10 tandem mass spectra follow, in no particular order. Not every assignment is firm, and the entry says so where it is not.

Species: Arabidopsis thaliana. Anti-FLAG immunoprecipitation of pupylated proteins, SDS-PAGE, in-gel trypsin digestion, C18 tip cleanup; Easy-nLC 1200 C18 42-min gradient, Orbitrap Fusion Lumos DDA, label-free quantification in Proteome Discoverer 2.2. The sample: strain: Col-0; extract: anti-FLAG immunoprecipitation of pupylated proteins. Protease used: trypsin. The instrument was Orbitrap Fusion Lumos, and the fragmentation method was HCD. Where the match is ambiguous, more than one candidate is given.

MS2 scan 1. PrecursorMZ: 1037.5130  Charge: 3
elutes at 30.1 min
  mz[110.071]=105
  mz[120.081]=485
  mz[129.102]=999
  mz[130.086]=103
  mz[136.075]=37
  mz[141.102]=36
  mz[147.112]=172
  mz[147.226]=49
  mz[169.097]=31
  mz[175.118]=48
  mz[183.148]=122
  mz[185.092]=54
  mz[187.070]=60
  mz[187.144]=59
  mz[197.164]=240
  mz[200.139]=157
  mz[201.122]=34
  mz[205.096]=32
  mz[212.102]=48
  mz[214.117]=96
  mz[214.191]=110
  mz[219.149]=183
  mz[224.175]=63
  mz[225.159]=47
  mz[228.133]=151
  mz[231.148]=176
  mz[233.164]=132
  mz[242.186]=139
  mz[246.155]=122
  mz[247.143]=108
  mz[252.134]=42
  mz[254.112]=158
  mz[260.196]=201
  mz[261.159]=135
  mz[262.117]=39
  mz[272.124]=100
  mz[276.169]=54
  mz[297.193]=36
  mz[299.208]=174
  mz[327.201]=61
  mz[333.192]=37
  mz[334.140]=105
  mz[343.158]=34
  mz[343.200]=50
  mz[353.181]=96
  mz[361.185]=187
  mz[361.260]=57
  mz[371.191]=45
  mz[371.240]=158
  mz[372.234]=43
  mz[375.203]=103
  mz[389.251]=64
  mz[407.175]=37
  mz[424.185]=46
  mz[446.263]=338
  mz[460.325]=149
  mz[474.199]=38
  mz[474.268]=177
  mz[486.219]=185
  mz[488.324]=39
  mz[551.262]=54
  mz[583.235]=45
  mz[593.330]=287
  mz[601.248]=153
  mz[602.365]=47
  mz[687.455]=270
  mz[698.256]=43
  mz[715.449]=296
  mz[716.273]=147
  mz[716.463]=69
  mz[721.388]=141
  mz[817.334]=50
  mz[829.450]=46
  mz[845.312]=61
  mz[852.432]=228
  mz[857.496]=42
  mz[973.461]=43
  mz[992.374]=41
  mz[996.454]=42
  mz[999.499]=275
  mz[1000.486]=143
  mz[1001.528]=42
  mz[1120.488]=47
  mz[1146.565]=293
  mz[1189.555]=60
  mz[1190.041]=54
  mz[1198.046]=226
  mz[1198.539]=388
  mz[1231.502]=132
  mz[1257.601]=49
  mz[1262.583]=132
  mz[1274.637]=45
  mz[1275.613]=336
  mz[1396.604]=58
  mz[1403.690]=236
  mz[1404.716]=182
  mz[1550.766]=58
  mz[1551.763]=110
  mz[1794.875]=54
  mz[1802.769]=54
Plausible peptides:
1. KIFVGGIPSSVDDDEFKEFFMQFGELK via the M+1 peak, 99%
PTMs: none
Calculated monoisotopic mass: 3108.5154 Da
Backbone bonds with an ion: 16 of 26
Residues the ladder does not order: K1-I2, P8-E15, G24-E25
Fragment matches: 129.102 -> y1-H2O, 120.081 -> imm. F, 1198.539 -> y20(2+) M+1, 446.263 -> y4, 1275.613 -> y10, 715.449 -> b7, 1146.565 -> y9, 593.330 -> y5, 999.499 -> y8, 687.455 -> a7, 1403.690 -> y11, 852.432 -> y7, 1198.046 -> y20(2+), 260.196 -> y2, 361.185 -> int(FVGG), 486.219 -> int(PSSVD), 147.112 -> y1, 254.112 -> int(PSS-H2O), 371.240 -> b3-H2O, 601.248 -> int(PSSVDD), 228.133 -> int(GGI), 460.325 -> a4, 721.388 -> y6, 242.186 -> b2, 1551.763 -> y12 M+1, 214.191 -> a2, 334.140 -> int(FGE), 130.086 -> y1-NH3, 272.124 -> int(PSS), 214.117 -> int(VGG), 389.251 -> b3, 224.175 -> b2-H2O, 327.201 -> int(VGGI), 1550.766 -> y12, 361.260 -> a3, 1257.601 -> y10-H2O, 225.159 -> b2-NH3, 602.365 -> b6, 424.185 -> int(EFF), 371.191 -> int(PSSV), 372.234 -> b3-NH3, 488.324 -> b4, 407.175 -> int(FMQ)

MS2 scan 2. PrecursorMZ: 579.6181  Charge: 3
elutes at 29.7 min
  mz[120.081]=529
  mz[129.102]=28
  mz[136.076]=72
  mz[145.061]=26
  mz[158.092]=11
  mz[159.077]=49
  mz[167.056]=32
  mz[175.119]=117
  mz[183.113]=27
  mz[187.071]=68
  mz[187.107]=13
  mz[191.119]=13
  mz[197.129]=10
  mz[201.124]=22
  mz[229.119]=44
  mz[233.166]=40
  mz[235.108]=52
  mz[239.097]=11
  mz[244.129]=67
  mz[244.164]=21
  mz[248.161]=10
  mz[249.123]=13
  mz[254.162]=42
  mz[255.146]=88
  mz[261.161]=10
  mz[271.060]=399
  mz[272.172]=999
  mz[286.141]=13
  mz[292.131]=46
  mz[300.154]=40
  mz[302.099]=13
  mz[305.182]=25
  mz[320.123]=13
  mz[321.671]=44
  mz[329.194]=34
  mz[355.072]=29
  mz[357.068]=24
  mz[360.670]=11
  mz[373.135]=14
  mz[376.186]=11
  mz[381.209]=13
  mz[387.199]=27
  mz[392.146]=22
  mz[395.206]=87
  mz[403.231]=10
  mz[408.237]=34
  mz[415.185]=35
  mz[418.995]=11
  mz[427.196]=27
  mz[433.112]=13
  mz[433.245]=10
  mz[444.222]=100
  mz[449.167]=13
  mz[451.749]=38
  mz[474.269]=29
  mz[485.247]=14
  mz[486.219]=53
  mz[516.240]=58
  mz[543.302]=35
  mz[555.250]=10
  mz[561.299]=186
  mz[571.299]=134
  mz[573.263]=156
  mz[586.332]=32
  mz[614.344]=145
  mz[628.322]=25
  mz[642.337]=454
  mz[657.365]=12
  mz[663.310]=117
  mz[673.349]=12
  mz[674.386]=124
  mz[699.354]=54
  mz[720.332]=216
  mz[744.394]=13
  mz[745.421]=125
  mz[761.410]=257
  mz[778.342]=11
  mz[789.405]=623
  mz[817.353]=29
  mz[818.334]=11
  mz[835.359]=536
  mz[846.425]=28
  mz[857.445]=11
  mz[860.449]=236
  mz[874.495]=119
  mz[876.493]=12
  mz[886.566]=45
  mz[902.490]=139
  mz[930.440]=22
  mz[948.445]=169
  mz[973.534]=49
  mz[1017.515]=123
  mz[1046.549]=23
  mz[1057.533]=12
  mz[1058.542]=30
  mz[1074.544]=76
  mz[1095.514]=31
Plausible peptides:
1. RPPGYAFLDFED[Carbamidomethyl]PR, 70%
Fragment matches: 272.172 -> y2, 789.405 -> b7, 835.359 -> y6, 120.081 -> imm. F, 642.337 -> b6, 761.410 -> a7, 720.332 -> y5, 948.445 -> y7, 573.263 -> y4, 614.344 -> a6, 902.490 -> b8, 571.299 -> b5, 1017.515 -> b9, 874.495 -> a8, 175.119 -> y1, 444.222 -> y3, 255.146 -> y2-NH3, 395.206 -> b7(2+), 136.076 -> imm. Y, 235.108 -> int(YA), 292.131 -> int(GYA), 229.119 -> int(LD), 321.671 -> b6(2+), 254.162 -> b2, 233.166 -> int(FL-CO), 451.749 -> b8(2+), 543.302 -> a5, 408.237 -> b4, 1095.514 -> y8, 817.353 -> y6-H2O, 427.196 -> y3-NH3, 930.440 -> y7-H2O, 201.124 -> int(LD-CO), 392.146 -> int(DFE), 302.099 -> int(ED[Carbamidomethyl]), 449.167 -> int(FED[Carbamidomethyl]), 158.092 -> y1-NH3, 376.186 -> int(FLD), 360.670 -> y5(2+), 818.334 -> y6-NH3, 261.161 -> int(FL), 555.250 -> y4-H2O

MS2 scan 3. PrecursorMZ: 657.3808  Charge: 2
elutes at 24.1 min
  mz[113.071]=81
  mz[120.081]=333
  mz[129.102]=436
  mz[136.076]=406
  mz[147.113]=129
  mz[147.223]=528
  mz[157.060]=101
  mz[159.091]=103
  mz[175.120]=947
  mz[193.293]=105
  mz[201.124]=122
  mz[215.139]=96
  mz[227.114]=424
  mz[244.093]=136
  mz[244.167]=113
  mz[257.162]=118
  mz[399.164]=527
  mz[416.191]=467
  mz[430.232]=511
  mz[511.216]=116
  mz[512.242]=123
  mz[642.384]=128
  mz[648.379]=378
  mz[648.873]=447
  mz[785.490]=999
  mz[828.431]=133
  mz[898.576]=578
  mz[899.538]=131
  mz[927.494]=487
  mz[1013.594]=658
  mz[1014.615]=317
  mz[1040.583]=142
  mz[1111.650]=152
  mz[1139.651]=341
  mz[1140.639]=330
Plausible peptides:
1. [Carbamidomethyl]-SRDLPTSLLVR, 50%
2. SRD[Carbamidomethyl]LPTSLLVR, 20%
The peaks do not settle the modification site.
Fragment matches, assuming the first: 785.490 -> y7, 175.120 -> y1, 1013.594 -> y9, 898.576 -> y8, 399.164 -> b3-NH3, 927.494 -> b8, 416.191 -> b3, 648.873 -> prec-NH3(2+), 648.379 -> prec-H2O(2+), 1139.651 -> b10, 1111.650 -> a10, 1040.583 -> b9, 512.242 -> b4-NH3, 201.124 -> int(SL), 257.162 -> y2-NH3

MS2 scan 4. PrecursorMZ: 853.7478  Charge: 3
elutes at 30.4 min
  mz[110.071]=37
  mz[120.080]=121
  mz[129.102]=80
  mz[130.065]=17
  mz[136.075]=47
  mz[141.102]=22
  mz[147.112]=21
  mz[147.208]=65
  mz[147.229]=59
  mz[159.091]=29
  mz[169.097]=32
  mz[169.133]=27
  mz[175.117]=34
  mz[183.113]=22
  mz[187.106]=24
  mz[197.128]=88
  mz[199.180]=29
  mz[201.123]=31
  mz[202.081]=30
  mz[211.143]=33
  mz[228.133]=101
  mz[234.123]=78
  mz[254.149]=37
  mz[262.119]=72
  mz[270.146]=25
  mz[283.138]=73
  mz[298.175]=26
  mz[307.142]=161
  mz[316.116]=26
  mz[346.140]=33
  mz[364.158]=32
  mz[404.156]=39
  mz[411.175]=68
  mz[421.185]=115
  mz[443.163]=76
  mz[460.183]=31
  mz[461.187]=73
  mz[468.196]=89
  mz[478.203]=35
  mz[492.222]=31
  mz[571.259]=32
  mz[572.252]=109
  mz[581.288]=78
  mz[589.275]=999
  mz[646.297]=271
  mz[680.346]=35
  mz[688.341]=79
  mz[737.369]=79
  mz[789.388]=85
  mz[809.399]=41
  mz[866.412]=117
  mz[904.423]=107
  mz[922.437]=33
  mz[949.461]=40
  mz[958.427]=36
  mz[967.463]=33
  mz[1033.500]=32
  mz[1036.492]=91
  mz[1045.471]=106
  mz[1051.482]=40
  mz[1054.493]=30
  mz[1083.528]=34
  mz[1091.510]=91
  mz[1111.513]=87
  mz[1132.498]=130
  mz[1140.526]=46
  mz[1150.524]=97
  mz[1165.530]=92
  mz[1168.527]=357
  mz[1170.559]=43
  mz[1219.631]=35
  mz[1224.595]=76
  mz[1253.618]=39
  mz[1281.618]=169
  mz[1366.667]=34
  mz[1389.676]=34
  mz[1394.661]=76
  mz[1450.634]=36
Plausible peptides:
1. [Carbamidomethyl]-SWHLGVETSNIINFDTVPANC[Carbamidomethyl]K, 50%
2. SWH[Carbamidomethyl]LGVETSNIINFDTVPANC[Carbamidomethyl]K, 20%
The peaks do not settle the modification site.
Fragment matches, assuming the first: 589.275 -> y5, 1168.527 -> b10, 1281.618 -> b11, 307.142 -> y2, 120.080 -> imm. F, 866.412 -> b7, 421.185 -> y3, 572.252 -> y5-NH3, 904.423 -> y8, 228.133 -> int(NI), 1150.524 -> b10-H2O, 1165.530 -> y10, 468.196 -> b3, 197.128 -> int(VP), 789.388 -> y7, 129.102 -> y1-H2O, 688.341 -> y6, 737.369 -> b6, 234.123 -> int(NF-CO), 283.138 -> int(PAN), 262.119 -> int(NF), 1051.482 -> y9, 1253.618 -> a11, 404.156 -> y3-NH3, 110.071 -> imm. H, 967.463 -> b8, 169.097 -> int(PA), 201.123 -> int(TV), 492.222 -> y4, 1054.493 -> b9, 202.081 -> int(SN), 159.091 -> imm. W, 169.133 -> int(VP-CO), 298.175 -> int(TVP), 141.102 -> int(PA-CO), 183.113 -> int(TV-H2O), 147.112 -> y1

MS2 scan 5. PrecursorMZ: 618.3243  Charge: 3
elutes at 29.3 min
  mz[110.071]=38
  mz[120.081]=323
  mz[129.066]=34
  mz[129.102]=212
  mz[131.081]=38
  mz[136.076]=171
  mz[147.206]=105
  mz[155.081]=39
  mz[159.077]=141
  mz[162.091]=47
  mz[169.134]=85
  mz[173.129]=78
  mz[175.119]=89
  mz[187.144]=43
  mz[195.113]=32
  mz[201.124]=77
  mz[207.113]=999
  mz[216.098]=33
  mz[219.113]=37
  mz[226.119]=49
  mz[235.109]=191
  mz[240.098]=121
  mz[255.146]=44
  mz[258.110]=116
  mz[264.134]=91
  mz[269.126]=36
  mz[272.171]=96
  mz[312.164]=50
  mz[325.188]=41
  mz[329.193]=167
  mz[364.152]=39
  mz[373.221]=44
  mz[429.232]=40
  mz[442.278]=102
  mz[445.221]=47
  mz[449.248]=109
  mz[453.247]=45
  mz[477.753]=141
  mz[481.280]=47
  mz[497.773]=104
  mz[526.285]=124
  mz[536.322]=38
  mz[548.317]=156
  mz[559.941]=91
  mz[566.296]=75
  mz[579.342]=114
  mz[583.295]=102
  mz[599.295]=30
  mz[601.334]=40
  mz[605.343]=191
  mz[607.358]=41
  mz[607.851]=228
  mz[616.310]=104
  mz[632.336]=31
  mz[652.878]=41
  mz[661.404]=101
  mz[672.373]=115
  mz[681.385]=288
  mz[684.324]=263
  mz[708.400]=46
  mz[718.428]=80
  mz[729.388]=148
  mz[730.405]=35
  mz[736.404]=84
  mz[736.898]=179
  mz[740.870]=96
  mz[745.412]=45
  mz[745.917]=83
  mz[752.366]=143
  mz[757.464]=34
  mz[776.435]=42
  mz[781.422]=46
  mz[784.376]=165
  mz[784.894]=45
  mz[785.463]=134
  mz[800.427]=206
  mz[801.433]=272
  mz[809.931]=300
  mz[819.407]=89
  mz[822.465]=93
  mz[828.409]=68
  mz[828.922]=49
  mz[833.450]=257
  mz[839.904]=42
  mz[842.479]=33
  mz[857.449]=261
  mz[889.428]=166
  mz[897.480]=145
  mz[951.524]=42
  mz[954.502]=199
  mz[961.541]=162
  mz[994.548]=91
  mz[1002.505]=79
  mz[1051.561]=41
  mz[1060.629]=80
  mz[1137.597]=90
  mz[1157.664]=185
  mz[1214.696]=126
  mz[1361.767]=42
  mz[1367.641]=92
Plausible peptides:
1. SFEQFGPVKD[Carbamidomethyl]IYLPR, 20%
2. SFEQFGPVK[Carbamidomethyl]DIYLPR, 5%
The peaks do not settle the modification site.
Fragment matches, assuming the first: 207.113 -> a2, 120.081 -> imm. F, 809.931 -> y13(2+), 681.385 -> y11(2+), 801.433 -> y13-NH3(2+), 833.450 -> y6, 607.851 -> y10(2+), 235.109 -> b2, 1157.664 -> y9, 736.898 -> y12-NH3(2+), 136.076 -> imm. Y, 961.541 -> y7, 548.317 -> y4, 1214.696 -> y10, 240.098 -> int(EQ-H2O), 258.110 -> int(EQ), 672.373 -> y11-H2O(2+), 579.342 -> y9(2+), 661.404 -> y5, 272.171 -> y2, 175.119 -> y1, 736.404 -> y12-H2O(2+), 1060.629 -> y8, 1002.505 -> b9-H2O, 481.280 -> y7(2+), 745.412 -> y12(2+), 255.146 -> y2-NH3, 1361.767 -> y11, 155.081 -> int(GP), 364.152 -> b3

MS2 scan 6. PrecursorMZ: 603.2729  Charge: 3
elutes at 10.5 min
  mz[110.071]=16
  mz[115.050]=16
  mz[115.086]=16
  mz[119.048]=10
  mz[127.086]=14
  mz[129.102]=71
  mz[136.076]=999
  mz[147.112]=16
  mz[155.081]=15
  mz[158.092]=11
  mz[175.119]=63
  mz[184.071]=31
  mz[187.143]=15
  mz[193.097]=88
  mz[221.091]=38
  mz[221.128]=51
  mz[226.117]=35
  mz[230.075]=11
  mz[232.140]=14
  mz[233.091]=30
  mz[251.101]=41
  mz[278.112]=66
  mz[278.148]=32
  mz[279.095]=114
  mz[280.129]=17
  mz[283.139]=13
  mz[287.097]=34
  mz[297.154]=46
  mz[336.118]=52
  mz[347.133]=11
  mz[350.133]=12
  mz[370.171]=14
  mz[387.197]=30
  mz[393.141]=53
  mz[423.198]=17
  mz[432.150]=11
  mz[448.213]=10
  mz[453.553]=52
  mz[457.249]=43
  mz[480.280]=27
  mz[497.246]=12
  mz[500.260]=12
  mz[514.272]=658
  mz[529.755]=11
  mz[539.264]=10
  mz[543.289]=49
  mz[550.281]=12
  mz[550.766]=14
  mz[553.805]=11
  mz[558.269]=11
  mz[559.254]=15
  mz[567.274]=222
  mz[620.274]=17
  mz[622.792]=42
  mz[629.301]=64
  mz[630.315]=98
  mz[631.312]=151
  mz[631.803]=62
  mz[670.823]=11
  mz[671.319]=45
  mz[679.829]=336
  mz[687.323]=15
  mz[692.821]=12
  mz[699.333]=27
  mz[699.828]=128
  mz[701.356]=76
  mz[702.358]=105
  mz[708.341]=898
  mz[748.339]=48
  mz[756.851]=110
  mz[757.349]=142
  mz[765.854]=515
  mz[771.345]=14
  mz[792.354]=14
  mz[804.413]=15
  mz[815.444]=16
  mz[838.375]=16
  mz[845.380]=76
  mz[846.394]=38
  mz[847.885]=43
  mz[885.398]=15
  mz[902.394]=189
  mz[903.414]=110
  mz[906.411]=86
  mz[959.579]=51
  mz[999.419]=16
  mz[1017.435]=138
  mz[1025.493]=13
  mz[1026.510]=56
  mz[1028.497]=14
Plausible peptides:
1. GGYDGPQGR[Methyl]GGYDGPQGR, 85%
PTMs: methylation on R9
Calculated monoisotopic mass: 1806.8034 Da
Precursor error: -3.6 ppm
Backbone bonds with an ion: 13 of 17
Residues the ladder does not order: G8-R9, P15-Q16
Fragment matches: 136.076 -> imm. Y, 708.341 -> y14(2+), 514.272 -> y5, 765.854 -> y15(2+), 679.829 -> y13(2+), 567.274 -> y11(2+), 902.394 -> b9, 631.312 -> y12(2+), 757.349 -> y15-NH3(2+), 699.828 -> y14-NH3(2+), 279.095 -> int(YD), 756.851 -> y15-H2O(2+), 193.097 -> int(GY-CO), 906.411 -> y9, 278.112 -> b3, 629.301 -> y6, 175.119 -> y1, 393.141 -> b4, 336.118 -> int(GYD), 671.319 -> y13-NH3(2+), 457.249 -> y4, 622.792 -> y12-NH3(2+), 251.101 -> int(YD-CO), 221.091 -> int(GY), 226.117 -> int(PQ), 699.333 -> y14-H2O(2+), 999.419 -> b11-NH3, 115.050 -> b2, 838.375 -> y16-H2O(2+), 155.081 -> int(GP), 127.086 -> int(GP-CO), 232.140 -> y2, 792.354 -> y7, 283.139 -> int(GPQ), 497.246 -> y5-NH3, 558.269 -> y11-H2O(2+), 670.823 -> y13-H2O(2+), 529.755 -> y10-H2O(2+), 158.092 -> y1-NH3, 432.150 -> b5-H2O

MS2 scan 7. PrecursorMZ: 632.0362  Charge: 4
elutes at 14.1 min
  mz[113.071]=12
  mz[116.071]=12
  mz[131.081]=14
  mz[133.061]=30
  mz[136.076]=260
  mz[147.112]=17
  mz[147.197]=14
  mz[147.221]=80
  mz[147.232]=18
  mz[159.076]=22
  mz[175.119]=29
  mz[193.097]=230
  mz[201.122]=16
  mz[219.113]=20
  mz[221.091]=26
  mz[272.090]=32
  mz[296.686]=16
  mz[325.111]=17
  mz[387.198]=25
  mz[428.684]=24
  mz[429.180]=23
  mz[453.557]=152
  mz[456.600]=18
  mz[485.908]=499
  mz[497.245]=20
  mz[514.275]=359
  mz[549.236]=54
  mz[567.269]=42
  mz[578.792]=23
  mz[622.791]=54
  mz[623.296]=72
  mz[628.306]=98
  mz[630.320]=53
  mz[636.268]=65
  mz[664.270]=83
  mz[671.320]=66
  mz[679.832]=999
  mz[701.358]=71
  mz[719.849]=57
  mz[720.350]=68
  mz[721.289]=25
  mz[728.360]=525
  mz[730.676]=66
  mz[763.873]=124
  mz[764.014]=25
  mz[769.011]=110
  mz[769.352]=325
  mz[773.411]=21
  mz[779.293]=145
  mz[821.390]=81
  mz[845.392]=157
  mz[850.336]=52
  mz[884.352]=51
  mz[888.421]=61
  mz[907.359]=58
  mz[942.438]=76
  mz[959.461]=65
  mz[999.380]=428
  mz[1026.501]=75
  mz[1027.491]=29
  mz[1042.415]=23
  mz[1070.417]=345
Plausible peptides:
1. GYDDRGGYDAPPQGR[Methyl]GGYDGPQGR, 20%
2. GYDDRGGYDAPPQGRGGYD[Methyl]GPQGR, 15%
The peaks do not settle the modification site.
Fragment matches, assuming the first: 679.832 -> y13(2+), 728.360 -> y14(2+), 485.908 -> y14(3+), 999.380 -> b9, 514.275 -> y5, 1070.417 -> b10, 136.076 -> imm. Y, 193.097 -> a2, 453.557 -> y13(3+), 763.873 -> y15(2+), 769.011 -> y22(3+), 664.270 -> b6, 821.390 -> y16(2+), 623.296 -> y12-NH3(2+) M+1, 720.350 -> y14-NH3(2+) M+1, 671.320 -> y13-NH3(2+), 730.676 -> y21(3+), 719.849 -> y14-NH3(2+), 622.791 -> y12-NH3(2+), 884.352 -> b8, 567.269 -> y11(2+), 175.119 -> y1, 221.091 -> b2, 721.289 -> b7, 1042.415 -> a10, 497.245 -> y5-NH3

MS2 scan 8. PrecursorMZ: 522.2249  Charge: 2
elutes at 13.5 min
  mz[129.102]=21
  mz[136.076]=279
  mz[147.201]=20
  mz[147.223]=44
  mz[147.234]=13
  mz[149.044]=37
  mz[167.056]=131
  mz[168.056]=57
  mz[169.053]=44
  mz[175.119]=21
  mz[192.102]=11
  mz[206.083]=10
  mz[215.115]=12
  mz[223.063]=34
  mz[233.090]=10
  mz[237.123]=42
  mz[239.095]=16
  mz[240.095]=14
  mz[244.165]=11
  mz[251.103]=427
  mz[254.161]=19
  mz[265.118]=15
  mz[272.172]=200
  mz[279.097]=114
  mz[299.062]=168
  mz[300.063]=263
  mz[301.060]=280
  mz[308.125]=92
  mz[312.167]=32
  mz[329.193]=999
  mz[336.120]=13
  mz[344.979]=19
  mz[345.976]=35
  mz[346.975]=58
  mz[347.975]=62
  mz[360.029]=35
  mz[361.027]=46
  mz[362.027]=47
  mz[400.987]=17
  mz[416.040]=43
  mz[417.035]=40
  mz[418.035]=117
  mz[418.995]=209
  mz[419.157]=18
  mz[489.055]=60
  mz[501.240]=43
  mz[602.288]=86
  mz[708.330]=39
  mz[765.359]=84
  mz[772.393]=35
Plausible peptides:
1. DYYTGD[Carbamidomethyl]PR, 55%
Fragment matches: 251.103 -> a2, 136.076 -> imm. Y, 272.172 -> y2, 279.097 -> b2, 602.288 -> y5, 765.359 -> y6, 501.240 -> y4, 175.119 -> y1, 254.161 -> y2-H2O

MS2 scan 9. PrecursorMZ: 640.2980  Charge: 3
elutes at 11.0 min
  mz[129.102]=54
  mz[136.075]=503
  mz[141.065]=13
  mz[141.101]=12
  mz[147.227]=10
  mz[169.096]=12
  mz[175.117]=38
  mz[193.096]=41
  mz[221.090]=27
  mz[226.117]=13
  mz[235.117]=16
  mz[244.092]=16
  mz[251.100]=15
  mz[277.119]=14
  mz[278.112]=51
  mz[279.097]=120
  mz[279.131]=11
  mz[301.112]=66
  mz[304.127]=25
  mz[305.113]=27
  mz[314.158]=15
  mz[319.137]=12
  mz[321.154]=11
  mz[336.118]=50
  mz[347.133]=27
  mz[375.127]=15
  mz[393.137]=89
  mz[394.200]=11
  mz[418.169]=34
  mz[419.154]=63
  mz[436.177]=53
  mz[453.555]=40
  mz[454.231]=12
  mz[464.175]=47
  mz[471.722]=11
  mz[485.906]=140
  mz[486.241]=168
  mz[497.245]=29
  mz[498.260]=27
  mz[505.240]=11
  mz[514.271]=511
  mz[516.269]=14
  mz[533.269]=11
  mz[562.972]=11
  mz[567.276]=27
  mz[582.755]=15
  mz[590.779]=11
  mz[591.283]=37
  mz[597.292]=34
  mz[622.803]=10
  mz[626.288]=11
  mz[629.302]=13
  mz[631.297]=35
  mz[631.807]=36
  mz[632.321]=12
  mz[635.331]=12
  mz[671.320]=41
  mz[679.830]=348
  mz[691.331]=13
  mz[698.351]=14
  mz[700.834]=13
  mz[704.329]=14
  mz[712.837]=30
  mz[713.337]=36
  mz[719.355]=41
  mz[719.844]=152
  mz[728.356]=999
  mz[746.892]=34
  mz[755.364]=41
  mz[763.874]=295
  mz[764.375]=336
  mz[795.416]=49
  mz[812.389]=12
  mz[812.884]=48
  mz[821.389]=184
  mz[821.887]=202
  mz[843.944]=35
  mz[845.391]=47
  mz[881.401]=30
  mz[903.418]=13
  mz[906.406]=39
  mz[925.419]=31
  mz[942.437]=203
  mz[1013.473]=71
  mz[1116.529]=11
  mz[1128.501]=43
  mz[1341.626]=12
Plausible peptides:
1. GGYDAPPQGR[Methyl]GGYDGPQGR, 85%
PTMs: methylation on R10
Calculated monoisotopic mass: 1917.8718 Da
Precursor error: +0.2 ppm
Backbone bonds with an ion: 10 of 18
Residues the ladder does not order: G1-Y3, G9-R10, G11-Y13, G15-G18
Fragment matches: 728.356 -> y14(2+), 514.271 -> y5, 136.075 -> imm. Y, 679.830 -> y13(2+), 764.375 -> y15(2+) M+1, 763.874 -> y15(2+), 821.887 -> y16(2+) M+1, 821.389 -> y16(2+), 719.844 -> y14-NH3(2+), 279.097 -> int(YD), 393.137 -> b4, 1013.473 -> b10, 278.112 -> b3, 336.118 -> int(GYD), 812.884 -> y16-NH3(2+), 464.175 -> b5, 755.364 -> y15-NH3(2+), 719.355 -> y14-H2O(2+), 671.320 -> y13-NH3(2+), 193.096 -> int(GY-CO), 906.406 -> y9, 175.117 -> y1, 631.297 -> y12(2+), 497.245 -> y5-NH3, 567.276 -> y11(2+), 221.090 -> int(GY), 375.127 -> b4-H2O, 251.100 -> int(YD-CO), 226.117 -> int(PQ), 629.302 -> y6, 1341.626 -> y13-NH3, 812.389 -> y16-H2O(2+), 141.101 -> int(AP-CO), 169.096 -> int(AP), 1116.529 -> y11-NH3

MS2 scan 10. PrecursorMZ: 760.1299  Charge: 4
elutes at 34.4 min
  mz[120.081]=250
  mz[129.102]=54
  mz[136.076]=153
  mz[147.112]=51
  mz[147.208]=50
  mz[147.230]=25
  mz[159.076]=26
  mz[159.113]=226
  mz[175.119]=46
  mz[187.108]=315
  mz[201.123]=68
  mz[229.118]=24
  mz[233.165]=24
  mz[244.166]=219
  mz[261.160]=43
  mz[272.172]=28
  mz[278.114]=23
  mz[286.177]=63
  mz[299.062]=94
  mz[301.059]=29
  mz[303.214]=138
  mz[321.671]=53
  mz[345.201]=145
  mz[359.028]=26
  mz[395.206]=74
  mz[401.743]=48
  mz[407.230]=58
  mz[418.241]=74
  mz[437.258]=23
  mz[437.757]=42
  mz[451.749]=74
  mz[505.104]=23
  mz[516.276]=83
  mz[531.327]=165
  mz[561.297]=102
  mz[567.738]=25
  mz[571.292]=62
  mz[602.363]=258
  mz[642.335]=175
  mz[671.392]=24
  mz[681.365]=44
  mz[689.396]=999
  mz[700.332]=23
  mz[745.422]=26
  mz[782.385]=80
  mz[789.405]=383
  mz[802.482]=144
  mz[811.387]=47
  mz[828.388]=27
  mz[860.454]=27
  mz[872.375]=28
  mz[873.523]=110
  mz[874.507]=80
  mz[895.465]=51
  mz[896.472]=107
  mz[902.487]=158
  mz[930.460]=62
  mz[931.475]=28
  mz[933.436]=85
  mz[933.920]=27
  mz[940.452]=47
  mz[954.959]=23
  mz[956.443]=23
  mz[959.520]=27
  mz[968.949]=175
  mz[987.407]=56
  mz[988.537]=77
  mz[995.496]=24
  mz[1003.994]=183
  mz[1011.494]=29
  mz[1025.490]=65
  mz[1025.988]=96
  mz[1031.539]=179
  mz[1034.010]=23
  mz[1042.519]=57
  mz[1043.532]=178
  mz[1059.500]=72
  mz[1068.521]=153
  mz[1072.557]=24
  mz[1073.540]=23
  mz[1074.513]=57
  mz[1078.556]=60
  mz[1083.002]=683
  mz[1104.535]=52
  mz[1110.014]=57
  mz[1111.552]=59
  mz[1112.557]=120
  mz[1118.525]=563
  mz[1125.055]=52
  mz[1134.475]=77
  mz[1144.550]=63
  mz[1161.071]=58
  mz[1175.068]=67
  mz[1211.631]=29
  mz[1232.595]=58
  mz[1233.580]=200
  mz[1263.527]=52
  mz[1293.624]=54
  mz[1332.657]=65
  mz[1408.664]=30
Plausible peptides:
1. RPPGYAFLEFDDERD[Carbamidomethyl]ALDAISALDRK, 30%
2. RPPGYAFLEFDDE[Carbamidomethyl]RDALDAISALDRK, 25%
3. RPPGYAFLEFDD[Carbamidomethyl]ERDALDAISALDRK, 15%
The peaks do not settle the modification site.
Fragment matches, assuming the first: 689.396 -> y6, 1083.002 -> b18(2+), 1118.525 -> b19(2+), 789.405 -> b7, 602.363 -> y5, 120.081 -> imm. F, 1003.994 -> y17(2+), 1031.539 -> b9, 642.335 -> b6, 968.949 -> b16(2+), 531.327 -> y4, 902.487 -> b8, 136.076 -> imm. Y, 1068.521 -> y18(2+), 345.201 -> y6(2+), 802.482 -> y7, 303.214 -> y2, 873.523 -> y8, 1025.988 -> b17(2+) M+1, 933.436 -> b15(2+), 516.276 -> b9(2+), 988.537 -> y9, 451.749 -> b8(2+), 418.241 -> y3, 395.206 -> b7(2+), 1059.500 -> y18-H2O(2+), 201.123 -> int(IS), 1175.068 -> b20(2+), 1025.490 -> b17(2+), 571.292 -> b5, 930.460 -> y16(2+), 1110.014 -> b19-NH3(2+), 129.102 -> y1-H2O, 1293.624 -> b11, 321.671 -> b6(2+), 1125.055 -> y19(2+), 147.112 -> y1, 401.743 -> y7(2+), 261.160 -> int(FL), 1408.664 -> b12, 159.076 -> int(SA), 671.392 -> y6-H2O, 229.118 -> int(LD), 995.496 -> y17-NH3(2+), 233.165 -> int(FL-CO), 437.258 -> y8(2+)